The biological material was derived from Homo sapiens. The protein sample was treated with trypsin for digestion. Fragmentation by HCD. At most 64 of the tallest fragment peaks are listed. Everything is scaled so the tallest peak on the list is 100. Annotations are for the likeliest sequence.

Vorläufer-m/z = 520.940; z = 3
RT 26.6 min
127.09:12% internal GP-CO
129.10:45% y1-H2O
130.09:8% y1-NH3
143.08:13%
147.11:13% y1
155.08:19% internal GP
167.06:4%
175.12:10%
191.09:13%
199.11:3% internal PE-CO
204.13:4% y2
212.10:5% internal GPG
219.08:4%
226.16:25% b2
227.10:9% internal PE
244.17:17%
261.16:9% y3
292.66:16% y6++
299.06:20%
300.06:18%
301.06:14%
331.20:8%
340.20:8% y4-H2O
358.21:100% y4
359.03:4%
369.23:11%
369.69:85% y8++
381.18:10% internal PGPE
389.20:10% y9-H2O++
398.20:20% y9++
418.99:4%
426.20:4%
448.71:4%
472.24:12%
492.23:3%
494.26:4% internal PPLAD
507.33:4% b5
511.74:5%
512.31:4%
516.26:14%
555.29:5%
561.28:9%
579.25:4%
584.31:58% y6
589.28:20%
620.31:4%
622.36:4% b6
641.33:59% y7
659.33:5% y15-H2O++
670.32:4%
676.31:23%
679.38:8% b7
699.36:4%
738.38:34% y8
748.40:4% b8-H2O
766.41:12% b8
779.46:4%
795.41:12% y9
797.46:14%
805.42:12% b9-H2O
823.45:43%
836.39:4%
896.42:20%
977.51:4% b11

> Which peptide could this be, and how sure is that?
KPPLADGSGPGPEPGGK
ID confidence: 99%